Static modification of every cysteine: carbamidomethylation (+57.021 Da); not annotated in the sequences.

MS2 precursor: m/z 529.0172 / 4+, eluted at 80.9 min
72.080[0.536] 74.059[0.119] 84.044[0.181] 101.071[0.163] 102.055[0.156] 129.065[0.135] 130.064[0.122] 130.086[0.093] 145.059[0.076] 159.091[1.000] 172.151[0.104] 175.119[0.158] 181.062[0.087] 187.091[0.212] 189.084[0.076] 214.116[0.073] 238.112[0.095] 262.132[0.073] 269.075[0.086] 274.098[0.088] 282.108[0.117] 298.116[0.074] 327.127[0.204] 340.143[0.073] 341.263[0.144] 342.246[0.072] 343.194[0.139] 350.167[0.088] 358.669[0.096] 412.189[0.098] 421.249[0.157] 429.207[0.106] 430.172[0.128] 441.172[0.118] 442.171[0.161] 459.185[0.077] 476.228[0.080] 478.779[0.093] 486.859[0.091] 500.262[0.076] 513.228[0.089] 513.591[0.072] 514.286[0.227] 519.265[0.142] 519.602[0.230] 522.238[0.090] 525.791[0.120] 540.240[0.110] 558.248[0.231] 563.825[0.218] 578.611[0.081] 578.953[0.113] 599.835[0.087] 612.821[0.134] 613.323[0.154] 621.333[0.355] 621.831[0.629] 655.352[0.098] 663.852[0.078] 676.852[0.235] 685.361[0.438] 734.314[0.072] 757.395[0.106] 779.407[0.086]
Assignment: ESGANVWQDVADRLEK[+43.0058]PR, probability 80%; or something else, probability 20%
Labelled peaks:
  72.08 V immonium
  84.04 E-H2O immonium
  101.07 Q immonium
  102.06 a1
  129.07 internal GA
  145.06 internal SG
  159.09 W immonium
  175.12 y1
  189.08 a2
  274.10 b3
  327.13 b4-H2O
  343.19 y8 3+
  421.25 y6 2+
  430.17 internal WQD
  441.17 b5-H2O
  459.19 b5
  514.29 y8 2+
  519.27 y12 3+
  519.60 y12 3+ isotope
  540.24 b6-H2O
  558.25 b6
  563.83 y9 2+
  612.82 y10-NH3 2+
  613.32 y10-NH3 2+ isotope
  621.33 y10 2+
  676.85 y11-NH3 2+
  685.36 y11 2+

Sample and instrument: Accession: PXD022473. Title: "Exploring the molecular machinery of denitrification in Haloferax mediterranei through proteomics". organism=Haloferax mediterranei ATCC 33500. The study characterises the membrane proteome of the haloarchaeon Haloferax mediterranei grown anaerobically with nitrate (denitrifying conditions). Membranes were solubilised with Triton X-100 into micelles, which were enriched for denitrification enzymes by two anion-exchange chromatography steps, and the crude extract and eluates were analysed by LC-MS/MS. Recorded for this sample: strain: R-4 (ATCC 33500); material: membrane fraction (detergent micelles); genotype: wild type; treatment: anaerobic with 50 mM nitrate (denitrifying); time: 6 days anaerobic incubation; medium: 20% salt water with 0.5% yeast extract; extract: Triton X-100 solubilised membrane proteins; method: reversed-phase peptide LC, positive ESI QTOF, Auto MS/MS. Proteolytic enzyme: trypsin. Fragmentation technique: CID.